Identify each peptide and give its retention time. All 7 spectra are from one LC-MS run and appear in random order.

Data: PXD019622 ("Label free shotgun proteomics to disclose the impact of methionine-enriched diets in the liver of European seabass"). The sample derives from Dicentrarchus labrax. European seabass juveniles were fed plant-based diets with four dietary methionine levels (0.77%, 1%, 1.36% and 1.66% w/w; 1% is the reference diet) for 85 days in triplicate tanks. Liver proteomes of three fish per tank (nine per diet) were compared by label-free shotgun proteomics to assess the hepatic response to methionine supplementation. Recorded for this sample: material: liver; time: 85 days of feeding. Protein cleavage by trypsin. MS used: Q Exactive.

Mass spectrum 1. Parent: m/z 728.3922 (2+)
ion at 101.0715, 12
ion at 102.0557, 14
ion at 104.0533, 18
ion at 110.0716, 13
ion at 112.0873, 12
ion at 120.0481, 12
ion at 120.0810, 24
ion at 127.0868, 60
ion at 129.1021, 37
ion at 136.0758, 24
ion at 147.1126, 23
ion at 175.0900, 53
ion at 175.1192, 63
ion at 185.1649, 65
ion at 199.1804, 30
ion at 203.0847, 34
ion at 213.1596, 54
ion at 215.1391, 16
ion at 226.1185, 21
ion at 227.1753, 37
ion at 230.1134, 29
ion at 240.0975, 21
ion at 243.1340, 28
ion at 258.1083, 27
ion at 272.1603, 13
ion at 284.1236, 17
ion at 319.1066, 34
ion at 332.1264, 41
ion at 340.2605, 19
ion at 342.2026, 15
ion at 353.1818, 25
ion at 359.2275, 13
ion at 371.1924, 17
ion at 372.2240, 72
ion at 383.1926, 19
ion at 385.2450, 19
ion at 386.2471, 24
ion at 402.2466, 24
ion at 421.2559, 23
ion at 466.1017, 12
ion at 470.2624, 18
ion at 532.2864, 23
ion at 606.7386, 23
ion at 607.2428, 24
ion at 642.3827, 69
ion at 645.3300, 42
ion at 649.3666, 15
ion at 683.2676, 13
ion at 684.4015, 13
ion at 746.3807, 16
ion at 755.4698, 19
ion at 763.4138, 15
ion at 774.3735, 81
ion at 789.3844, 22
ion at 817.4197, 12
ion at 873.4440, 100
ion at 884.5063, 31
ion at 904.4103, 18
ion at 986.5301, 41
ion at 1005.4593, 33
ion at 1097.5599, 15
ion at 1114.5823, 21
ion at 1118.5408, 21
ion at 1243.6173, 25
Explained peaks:
- 175.12: y1 +R
- 402.25: y4 +AGV
- 645.33: y6 +NE
- 774.37: y7 +E
- 873.44: y8 +V
- 986.53: y9 +L
- 1114.58: y10 +Q
- 1243.62: y11 +E
- 213.16: b2 +VL
- 342.20: b3 +E
- 470.26: b4 +Q
- 1097.56: y10-NH3
- 185.16: a2
- 240.10: int. EAG-H2O
- 258.11: int. EAG
- 353.18: int. LEQ-H2O
- 371.19: int. LEQ
- 101.07: Imm-Q
- 102.06: Imm-E
- 112.09: Imm-R-NH3
Top candidate: VLEQLVENEAGVR (confident, 99%)
Eluted at 79.8 min

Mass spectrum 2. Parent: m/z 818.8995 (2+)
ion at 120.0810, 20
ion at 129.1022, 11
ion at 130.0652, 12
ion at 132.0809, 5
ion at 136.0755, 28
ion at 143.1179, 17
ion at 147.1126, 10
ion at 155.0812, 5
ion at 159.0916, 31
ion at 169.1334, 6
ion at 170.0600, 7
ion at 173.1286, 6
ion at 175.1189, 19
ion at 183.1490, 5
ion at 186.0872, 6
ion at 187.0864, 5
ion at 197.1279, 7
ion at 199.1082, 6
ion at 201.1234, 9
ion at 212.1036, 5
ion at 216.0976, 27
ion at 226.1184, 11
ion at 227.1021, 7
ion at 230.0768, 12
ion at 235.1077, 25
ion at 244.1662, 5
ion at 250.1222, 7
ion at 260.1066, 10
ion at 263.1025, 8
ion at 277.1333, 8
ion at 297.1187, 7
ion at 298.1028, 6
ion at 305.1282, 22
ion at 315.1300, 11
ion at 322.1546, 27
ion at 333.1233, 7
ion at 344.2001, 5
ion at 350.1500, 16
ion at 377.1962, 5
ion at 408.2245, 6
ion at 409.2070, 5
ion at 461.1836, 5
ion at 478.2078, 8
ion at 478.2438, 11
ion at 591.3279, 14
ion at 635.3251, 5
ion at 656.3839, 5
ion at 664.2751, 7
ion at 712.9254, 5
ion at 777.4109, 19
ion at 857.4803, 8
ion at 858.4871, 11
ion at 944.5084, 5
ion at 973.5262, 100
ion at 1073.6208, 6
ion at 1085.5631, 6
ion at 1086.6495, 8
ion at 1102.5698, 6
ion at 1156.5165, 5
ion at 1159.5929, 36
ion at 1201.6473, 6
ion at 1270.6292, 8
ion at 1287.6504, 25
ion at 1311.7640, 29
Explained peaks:
- 175.12: y1 +R
- 377.20: y3 +AM
- 478.24: y4 +T
- 591.33: y5 +L
- 777.41: y6 +W
- 973.53: y8 +PV
- 1102.57: y9 +E
- 1159.59: y10 +G
- 1287.65: y11 +Q
- 350.15: b2 +WY
- 478.21: b3 +Q
- 664.28: b5 +GE
- 1270.63: y11-NH3
- 635.33: y11-H2O^2
- 461.18: b3-NH3
- 322.15: a2
- 169.13: int. PV-CO
- 186.09: int. QG
- 197.13: int. PV
- 199.11: int. EP-CO
- 227.10: int. EP
- 297.12: int. QGE-H2O
- 315.13: int. QGE
- 136.08: Imm-Y
- 159.09: Imm-W
Top candidate: WYQGEPVWLTAMR (confident, 99%)
Eluted at 123.3 min

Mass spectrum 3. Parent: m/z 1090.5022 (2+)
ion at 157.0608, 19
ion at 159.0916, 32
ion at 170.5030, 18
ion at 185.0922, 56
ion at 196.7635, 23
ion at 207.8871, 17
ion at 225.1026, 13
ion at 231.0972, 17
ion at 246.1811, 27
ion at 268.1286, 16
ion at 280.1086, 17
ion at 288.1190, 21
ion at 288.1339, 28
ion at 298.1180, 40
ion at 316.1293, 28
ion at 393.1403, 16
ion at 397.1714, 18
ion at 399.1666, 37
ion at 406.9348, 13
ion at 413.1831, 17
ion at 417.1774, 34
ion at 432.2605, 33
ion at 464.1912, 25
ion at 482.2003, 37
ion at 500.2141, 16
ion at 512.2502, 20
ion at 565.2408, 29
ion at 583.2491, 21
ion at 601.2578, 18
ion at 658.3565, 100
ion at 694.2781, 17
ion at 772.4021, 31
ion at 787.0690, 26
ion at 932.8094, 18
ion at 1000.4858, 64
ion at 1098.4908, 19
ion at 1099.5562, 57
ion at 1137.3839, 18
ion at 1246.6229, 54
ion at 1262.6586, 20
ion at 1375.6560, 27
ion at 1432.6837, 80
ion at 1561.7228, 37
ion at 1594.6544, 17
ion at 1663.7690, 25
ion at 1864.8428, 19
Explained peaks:
- 246.18: y2 +VK
- 432.26: y3 +W
- 658.36: y5 +PE
- 772.40: y6 +N
- 1000.49: y8 +NN
- 1099.56: y9 +V
- 1246.62: y10 +F
- 1375.66: y11 +E
- 1432.68: y12 +G
- 1561.72: y13 +E
- 316.13: b2 +EW
- 417.18: b3 +T
- 298.12: b2-H2O
- 399.17: b3-H2O
- 500.21: b4-H2O
- 601.26: b5-H2O
- 288.13: a2
- 231.10: int. TE
- 288.12: int. TEG
- 413.18: int. PEW
- 512.25: int. PEWV
- 159.09: Imm-W
Top candidate: EWTTTEGEFVNNNPEWVK (confident, 99%)
Eluted at 101.6 min

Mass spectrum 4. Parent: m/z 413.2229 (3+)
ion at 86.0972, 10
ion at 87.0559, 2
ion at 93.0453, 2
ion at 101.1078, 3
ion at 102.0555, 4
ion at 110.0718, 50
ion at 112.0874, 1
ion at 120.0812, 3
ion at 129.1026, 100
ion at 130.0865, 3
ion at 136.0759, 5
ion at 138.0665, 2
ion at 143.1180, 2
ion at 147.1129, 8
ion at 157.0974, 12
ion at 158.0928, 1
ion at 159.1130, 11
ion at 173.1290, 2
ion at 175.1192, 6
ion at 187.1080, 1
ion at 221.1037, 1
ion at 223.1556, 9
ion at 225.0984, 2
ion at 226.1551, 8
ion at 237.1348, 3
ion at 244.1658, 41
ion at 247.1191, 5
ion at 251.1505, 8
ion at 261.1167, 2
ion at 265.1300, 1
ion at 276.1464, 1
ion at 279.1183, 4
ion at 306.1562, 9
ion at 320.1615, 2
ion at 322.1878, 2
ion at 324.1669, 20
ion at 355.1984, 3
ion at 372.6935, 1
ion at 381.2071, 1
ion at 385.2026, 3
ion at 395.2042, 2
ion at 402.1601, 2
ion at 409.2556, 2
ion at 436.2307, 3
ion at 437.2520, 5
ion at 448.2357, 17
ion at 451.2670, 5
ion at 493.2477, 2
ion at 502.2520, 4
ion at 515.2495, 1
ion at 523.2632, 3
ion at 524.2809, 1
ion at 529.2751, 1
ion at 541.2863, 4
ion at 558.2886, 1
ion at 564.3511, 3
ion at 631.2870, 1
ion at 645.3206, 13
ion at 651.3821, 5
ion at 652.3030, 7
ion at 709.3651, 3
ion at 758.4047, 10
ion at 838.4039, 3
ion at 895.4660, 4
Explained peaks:
- 147.11: y1 +K
- 244.17: y2 +P
- 187.11: y3^2 +E
- 558.29: y5 +NA
- 645.32: y6 +S
- 758.40: y7 +I
- 895.47: y8 +H
- 448.24: y8^2
- 541.29: y10^2 +SV
- 157.10: b2 +GV
- 130.09: y1-NH3
- 226.16: y2-H2O
- 355.20: y3-H2O
- 129.10: a2
- 223.16: int. HI-CO
- 237.13: int. VH
- 251.15: int. HI
- 306.16: int. SVH-H2O
- 324.17: int. SVH
- 402.16: int. SNAE
- 437.25: int. SVHI
- 86.10: Imm-L/I
- 87.06: Imm-N
- 101.11: Imm-K
- 102.06: Imm-E
- 110.07: Imm-H
Top candidate: GVSVHISNAEPK (confident, 99%)
Eluted at 25.1 min

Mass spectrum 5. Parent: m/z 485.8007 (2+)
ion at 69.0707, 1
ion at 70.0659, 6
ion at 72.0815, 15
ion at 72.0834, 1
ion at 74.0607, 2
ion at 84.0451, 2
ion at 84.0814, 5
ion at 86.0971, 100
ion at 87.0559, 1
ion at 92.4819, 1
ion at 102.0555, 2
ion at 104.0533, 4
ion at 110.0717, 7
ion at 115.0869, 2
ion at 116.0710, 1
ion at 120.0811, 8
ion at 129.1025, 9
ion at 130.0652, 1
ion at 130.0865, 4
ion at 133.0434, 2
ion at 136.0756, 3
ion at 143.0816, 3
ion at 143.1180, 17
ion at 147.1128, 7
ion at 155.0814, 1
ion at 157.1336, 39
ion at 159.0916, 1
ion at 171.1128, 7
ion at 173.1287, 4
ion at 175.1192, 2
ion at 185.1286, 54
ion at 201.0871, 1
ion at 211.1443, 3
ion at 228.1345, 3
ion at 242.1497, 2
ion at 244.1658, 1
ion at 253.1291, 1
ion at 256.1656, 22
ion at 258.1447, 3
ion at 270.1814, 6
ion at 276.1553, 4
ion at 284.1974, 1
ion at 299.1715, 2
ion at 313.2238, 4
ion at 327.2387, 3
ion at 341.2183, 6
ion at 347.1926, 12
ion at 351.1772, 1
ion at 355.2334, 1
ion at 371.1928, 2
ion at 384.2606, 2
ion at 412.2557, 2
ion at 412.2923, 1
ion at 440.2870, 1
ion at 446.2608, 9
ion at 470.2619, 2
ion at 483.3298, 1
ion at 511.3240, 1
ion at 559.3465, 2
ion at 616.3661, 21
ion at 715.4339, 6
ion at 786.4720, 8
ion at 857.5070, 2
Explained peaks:
- 147.11: y1 +K
- 276.16: y2 +E
- 347.19: y3 +A
- 446.26: y4 +V
- 559.35: y5 +I
- 616.37: y6 +G
- 715.43: y7 +V
- 786.47: y8 +A
- 857.51: y9 +A
- 185.13: b2 +LA
- 256.17: b3 +A
- 355.23: b4 +V
- 412.26: b5 +G
- 129.10: y1-H2O
- 130.09: y1-NH3
- 258.14: y2-H2O
- 157.13: a2
- 327.24: a4
- 384.26: a5
- 115.09: int. AA-CO
- 143.08: int. AA
- 143.12: int. AV-CO
- 171.11: int. AV
- 201.09: int. AE
- 228.13: int. AVG
- 242.15: int. AAV
- 270.18: int. VGI
- 284.20: int. IVA
- 299.17: int. AAVG
- 341.22: int. AVGI
- 72.08: Imm-V
- 84.05: Imm-E-H2O
- 84.08: Imm-K-NH3
- 86.10: Imm-L/I
- 102.06: Imm-E
Top candidate: LAAVGIVAEK (confident, 99%)
Eluted at 49.5 min

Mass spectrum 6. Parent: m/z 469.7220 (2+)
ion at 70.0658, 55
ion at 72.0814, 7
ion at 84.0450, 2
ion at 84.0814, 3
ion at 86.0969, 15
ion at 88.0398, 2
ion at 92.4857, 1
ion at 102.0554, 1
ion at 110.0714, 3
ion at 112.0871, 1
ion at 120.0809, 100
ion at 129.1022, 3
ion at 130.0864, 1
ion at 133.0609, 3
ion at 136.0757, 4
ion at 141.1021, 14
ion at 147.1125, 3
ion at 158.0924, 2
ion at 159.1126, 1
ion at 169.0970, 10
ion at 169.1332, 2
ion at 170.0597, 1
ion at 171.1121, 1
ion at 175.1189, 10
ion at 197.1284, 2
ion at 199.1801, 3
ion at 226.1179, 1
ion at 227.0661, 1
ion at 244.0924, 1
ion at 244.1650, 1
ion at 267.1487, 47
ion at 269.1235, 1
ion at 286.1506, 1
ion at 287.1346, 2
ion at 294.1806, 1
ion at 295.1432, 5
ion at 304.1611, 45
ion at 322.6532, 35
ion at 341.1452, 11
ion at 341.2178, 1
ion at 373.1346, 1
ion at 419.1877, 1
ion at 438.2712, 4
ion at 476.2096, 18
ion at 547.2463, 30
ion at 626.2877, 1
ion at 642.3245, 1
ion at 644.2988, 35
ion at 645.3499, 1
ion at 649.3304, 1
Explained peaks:
- 175.12: y1 +R
- 304.16: y2 +E
- 419.19: y3 +D
- 476.21: y4 +G
- 547.25: y5 +A
- 644.30: y6 +P
- 322.65: y6^2
- 295.14: b2 +FF
- 158.09: y1-NH3
- 286.15: y2-H2O
- 287.13: y2-NH3
- 626.29: y6-H2O
- 267.15: a2
- 141.10: int. PA-CO
- 169.10: int. PA
- 226.12: int. PAG
- 244.09: int. AGD
- 341.15: int. PAGD
- 373.13: int. AGDE
- 70.07: Imm-P
- 84.05: Imm-E-H2O
- 88.04: Imm-D
- 102.06: Imm-E
- 112.09: Imm-R-NH3
- 120.08: Imm-F
Top candidate: FFPAGDER (confident, 99%)
Eluted at 43.1 min

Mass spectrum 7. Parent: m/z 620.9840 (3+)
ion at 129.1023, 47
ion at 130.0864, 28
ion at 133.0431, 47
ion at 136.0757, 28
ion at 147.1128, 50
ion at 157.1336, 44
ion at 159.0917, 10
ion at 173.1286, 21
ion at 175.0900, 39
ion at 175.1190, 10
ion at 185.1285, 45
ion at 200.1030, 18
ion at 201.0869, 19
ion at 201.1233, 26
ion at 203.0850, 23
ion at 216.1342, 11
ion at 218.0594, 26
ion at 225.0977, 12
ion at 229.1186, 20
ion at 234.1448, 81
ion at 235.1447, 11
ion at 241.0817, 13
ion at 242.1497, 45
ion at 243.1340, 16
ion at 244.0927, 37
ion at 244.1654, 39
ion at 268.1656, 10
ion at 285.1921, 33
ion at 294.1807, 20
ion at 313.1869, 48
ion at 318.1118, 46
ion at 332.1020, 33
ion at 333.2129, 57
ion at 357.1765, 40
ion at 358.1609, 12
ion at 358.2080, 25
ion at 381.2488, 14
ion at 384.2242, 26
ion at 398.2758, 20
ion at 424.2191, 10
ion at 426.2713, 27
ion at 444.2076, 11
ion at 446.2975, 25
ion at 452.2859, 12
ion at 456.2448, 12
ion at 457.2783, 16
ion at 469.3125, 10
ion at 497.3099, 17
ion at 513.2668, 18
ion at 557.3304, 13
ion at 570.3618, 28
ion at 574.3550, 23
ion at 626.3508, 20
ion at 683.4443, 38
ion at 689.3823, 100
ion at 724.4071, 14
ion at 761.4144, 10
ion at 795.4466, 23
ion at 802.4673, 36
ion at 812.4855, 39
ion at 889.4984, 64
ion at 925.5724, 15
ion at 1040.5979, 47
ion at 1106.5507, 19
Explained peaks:
- 147.11: y1 +K
- 234.14: y2 +S
- 333.21: y3 +V
- 446.30: y4 +I
- 574.36: y5 +Q
- 689.38: y6 +D
- 802.47: y7 +L
- 889.50: y8 +S
- 1106.55: y10 +GC[Carbamidomethyl]
- 185.13: b2 +LA
- 242.15: b3 +G
- 313.19: b4 +A
- 426.27: b5 +L
- 497.31: b6 +A
- 626.35: b7 +E
- 129.10: y1-H2O
- 130.09: y1-NH3
- 216.13: y2-H2O
- 557.33: y5-NH3
- 157.13: a2
- 285.19: a4
- 398.28: a5
- 469.31: a6
- 173.13: int. SL-CO
- 200.10: int. AGA
- 201.09: int. AE
- 201.12: int. SL
- 218.06: int. GC[Carbamidomethyl]
- 229.12: int. LD
- 244.09: int. DQ
- 357.18: int. LDQ
- 444.21: int. SLDQ
- 456.24: int. DQIV
- 133.04: Imm-C(cam)
Top candidate: LAGALAEEGC[Carbamidomethyl]SLDQIVSK (confident, 99%)
Eluted at 98.6 min